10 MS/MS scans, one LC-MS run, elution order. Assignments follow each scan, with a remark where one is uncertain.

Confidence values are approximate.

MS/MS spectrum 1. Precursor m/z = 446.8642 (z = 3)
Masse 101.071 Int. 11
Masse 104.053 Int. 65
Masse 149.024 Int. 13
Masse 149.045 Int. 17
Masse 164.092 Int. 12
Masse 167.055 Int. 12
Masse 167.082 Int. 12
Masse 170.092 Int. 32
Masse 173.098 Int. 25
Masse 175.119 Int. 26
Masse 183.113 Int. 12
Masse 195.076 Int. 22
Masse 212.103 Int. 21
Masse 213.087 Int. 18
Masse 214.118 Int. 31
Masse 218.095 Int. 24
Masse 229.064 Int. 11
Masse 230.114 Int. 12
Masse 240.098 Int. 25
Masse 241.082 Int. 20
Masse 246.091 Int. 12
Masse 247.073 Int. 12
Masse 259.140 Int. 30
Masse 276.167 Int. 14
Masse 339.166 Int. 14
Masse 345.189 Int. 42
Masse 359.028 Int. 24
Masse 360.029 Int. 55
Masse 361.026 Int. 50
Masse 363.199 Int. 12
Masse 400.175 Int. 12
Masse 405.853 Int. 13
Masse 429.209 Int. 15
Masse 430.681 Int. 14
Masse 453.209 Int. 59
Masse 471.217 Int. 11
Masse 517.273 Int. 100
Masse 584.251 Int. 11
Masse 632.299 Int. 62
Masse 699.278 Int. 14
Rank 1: unassigned

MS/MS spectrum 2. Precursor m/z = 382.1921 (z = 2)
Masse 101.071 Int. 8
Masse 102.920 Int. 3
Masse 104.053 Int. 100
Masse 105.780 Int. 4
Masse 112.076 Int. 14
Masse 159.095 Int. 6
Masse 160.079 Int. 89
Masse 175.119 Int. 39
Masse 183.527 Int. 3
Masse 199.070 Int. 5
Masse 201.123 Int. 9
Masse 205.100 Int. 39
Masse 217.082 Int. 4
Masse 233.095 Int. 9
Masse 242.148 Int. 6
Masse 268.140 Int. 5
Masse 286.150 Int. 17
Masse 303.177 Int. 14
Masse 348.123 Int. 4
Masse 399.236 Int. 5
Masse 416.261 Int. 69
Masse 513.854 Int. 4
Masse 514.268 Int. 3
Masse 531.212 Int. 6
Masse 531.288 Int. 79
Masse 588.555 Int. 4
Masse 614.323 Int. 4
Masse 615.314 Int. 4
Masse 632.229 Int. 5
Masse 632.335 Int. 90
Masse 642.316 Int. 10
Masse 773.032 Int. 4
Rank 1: MTGIGER
Estimated confidence: uncertain, 40%
Other possibilities: -
Fragment matches: 104.053 -> immonium M | 632.335 -> y6 | 531.288 -> y5 | 205.100 -> a2 | 175.119 -> y1 | 286.150 -> y2-H2O | 233.095 -> b2 | 614.323 -> y6-H2O | 615.314 -> y6-NH3 | 514.268 -> y5-NH3

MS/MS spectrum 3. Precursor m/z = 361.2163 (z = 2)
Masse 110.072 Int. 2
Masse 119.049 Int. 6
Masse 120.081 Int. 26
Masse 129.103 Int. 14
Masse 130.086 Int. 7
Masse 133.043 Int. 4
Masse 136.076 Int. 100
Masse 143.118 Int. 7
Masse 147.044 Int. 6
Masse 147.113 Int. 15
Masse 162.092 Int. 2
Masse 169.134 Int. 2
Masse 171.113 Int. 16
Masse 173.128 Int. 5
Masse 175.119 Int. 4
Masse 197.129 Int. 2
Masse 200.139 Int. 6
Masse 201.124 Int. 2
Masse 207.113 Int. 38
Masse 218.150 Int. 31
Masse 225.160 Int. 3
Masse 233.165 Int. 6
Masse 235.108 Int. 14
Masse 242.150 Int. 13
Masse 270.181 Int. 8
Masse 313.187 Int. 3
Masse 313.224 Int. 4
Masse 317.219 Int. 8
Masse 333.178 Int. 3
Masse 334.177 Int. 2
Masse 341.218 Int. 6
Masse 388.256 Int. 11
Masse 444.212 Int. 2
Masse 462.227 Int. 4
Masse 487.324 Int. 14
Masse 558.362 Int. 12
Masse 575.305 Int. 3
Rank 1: YVAAVAK
Estimated confidence: uncertain, 45%
Other possibilities: YAVAVAK [uncertain, 45%]
The peaks leave doubt about the order of one residue pair.
Fragment matches under the best match: 136.076 -> immonium Y | 218.150 -> y2 | 171.113 -> internal-VA | 147.113 -> y1 | 129.103 -> y1-H2O | 242.150 -> internal-VAA | 558.362 -> y6 | 388.256 -> y4 | 317.219 -> y3 | 130.086 -> y1-NH3 | 143.118 -> internal-VA-CO | 200.139 -> y2-H2O | 341.218 -> internal-VAAV | 313.187 -> internal-AAVA | 201.124 -> y2-NH3 | 334.177 -> b3

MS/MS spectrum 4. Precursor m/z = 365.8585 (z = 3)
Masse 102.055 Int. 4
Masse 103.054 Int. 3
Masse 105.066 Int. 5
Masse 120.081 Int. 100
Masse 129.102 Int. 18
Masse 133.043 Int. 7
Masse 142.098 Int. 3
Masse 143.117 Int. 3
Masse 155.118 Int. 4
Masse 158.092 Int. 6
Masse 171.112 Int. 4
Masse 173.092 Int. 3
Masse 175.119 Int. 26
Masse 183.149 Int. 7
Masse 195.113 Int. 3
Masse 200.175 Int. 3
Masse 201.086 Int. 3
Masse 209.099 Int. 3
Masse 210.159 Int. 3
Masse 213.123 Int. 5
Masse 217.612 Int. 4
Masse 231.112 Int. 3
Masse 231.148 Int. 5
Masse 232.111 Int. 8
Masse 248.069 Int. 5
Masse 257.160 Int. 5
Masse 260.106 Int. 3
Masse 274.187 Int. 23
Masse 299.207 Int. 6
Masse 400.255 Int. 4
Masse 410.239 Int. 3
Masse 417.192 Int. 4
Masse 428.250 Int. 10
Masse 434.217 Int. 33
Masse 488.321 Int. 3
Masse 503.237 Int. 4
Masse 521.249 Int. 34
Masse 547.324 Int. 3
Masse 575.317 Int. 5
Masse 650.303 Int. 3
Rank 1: QLVSFMGASR
Estimated confidence: outside chance, 25%
Other possibilities: VTGGLFNMTR [outside chance, 10%]
The evidence is split between these peptides.
Fragment matches under the best match: 120.081 -> immonium F | 521.249 -> y5 | 175.119 -> y1 | 428.250 -> b4 | 158.092 -> y1-NH3 | 575.317 -> b5 | 503.237 -> y5-H2O | 400.255 -> a4 | 260.106 -> internal-MGA | 650.303 -> y6-H2O | 410.239 -> b4-H2O | 547.324 -> a5

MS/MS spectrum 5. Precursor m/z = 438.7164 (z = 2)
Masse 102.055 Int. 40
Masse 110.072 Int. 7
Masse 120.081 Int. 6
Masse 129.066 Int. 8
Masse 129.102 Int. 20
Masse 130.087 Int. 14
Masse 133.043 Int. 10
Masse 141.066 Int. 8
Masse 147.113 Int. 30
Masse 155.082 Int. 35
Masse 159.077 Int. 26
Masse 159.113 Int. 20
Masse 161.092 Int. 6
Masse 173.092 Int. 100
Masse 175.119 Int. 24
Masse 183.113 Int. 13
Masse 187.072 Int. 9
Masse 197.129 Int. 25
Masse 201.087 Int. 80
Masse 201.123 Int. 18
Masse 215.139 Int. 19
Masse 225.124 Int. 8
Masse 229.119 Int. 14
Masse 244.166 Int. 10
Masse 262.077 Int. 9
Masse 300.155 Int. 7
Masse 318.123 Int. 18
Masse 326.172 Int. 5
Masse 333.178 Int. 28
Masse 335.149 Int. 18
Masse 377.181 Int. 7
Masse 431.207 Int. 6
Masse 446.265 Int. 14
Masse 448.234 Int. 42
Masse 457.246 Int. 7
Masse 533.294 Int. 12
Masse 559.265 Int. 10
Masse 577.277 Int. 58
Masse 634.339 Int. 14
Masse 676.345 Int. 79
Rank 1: AEVELC[Carbamidomethyl]R
Estimated confidence: probable, 85%
Other possibilities: -
Fragment matches: 173.092 -> a2 | 201.087 -> b2 | 676.345 -> y5 | 577.277 -> y4 | 448.234 -> y3 | 102.055 -> immonium E | 175.119 -> y1 | 318.123 -> y2-NH3 | 201.123 -> internal-EV-CO | 335.149 -> y2 | 229.119 -> internal-EV | 559.265 -> y4-H2O | 133.043 -> immonium C(cam) | 300.155 -> b3 | 431.207 -> y3-NH3

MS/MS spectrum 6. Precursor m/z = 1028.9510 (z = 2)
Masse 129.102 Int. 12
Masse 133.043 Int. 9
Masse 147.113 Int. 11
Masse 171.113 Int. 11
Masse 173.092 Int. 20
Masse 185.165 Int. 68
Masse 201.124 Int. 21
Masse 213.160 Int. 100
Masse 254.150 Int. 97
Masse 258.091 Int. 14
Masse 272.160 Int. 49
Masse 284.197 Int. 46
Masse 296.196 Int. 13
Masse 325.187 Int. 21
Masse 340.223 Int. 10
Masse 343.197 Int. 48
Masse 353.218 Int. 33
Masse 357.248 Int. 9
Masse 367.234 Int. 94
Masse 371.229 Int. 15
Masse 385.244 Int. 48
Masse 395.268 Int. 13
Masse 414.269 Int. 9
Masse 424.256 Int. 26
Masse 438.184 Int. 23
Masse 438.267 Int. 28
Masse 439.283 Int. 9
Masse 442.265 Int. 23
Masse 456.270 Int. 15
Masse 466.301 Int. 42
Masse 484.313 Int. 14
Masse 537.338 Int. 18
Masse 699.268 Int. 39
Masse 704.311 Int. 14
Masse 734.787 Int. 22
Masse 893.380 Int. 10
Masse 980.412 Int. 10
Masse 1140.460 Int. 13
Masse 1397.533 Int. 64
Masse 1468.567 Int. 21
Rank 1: no reliable match

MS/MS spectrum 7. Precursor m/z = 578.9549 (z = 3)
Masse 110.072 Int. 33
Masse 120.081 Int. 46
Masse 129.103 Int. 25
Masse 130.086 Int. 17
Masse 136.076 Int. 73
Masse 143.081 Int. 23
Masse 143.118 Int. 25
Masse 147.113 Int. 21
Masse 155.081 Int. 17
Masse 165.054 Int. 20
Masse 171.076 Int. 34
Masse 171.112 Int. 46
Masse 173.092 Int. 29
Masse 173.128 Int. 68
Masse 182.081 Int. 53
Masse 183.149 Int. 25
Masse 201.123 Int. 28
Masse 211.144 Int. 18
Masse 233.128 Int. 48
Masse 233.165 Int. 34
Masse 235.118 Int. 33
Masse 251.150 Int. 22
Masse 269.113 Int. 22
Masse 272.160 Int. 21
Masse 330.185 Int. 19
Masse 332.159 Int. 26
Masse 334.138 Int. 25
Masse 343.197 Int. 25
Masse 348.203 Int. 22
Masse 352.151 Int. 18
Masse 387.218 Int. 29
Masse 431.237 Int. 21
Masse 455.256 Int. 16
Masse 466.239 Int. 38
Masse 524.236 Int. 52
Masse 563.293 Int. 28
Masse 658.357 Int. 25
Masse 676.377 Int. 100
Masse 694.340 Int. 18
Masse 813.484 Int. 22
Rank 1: no reliable match

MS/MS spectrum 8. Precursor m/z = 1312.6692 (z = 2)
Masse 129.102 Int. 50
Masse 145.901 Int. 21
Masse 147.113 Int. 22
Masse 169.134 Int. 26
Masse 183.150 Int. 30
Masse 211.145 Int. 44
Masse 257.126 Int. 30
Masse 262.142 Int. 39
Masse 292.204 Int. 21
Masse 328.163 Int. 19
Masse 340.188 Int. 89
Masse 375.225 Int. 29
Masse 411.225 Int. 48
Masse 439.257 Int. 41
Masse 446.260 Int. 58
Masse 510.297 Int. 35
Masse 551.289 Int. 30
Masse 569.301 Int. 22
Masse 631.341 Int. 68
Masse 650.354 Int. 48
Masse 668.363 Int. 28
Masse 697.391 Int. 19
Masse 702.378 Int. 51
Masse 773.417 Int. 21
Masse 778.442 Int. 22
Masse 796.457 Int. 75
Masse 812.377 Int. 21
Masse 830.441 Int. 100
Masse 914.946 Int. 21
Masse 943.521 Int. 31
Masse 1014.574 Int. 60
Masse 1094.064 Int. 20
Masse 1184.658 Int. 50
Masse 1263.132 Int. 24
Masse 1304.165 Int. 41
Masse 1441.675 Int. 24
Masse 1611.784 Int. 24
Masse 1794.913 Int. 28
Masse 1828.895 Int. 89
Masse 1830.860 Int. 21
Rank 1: not identified

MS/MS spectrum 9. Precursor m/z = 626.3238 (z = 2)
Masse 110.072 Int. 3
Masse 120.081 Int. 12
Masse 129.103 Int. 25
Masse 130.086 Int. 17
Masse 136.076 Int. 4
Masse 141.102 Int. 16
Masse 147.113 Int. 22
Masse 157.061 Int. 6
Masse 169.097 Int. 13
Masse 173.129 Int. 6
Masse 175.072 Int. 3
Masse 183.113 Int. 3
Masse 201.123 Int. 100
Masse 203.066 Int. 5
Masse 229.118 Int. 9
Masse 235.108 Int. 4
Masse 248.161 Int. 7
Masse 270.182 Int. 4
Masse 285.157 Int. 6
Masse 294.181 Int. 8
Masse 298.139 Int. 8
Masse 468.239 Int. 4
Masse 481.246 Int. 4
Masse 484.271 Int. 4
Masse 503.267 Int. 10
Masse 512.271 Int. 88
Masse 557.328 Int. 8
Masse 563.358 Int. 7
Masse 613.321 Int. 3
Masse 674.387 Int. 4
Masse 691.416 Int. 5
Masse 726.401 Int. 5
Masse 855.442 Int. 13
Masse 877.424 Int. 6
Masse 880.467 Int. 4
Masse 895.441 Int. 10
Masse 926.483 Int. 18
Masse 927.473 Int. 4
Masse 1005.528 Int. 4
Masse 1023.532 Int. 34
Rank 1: not identified

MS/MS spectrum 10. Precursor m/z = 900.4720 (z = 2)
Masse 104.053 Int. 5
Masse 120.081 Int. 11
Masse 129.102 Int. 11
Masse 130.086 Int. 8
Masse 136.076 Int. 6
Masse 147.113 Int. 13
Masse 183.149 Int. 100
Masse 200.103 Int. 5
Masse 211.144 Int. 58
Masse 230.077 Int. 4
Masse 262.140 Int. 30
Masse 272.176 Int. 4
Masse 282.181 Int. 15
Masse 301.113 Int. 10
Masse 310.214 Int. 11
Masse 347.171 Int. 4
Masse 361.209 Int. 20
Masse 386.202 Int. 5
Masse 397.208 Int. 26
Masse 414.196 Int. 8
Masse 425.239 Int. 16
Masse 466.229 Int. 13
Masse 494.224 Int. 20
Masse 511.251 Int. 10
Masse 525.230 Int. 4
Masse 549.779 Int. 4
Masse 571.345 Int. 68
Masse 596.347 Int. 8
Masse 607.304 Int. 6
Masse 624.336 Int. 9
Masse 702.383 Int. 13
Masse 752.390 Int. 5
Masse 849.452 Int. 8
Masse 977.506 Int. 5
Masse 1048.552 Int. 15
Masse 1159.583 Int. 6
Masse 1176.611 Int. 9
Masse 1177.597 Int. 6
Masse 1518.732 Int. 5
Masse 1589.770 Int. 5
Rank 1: unidentified

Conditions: Taxonomy: Salmo salar. Naive Atlantic salmon were challenged with the amoeba Paramoeba perurans, the cause of amoebic gill disease, and gill and serum were sampled from unchallenged controls and at 2, 3, 4, 7, 9, 11 and 14 days post-inoculation (four fish per timepoint). Label-free proteomics compared each timepoint with naive controls to characterise the early host immune response. This deposit holds serum runs only. Experimental condition: material: blood serum. The digest was prepared with trypsin. Fragmentation was carried out by HCD, with Q Exactive as the instrument.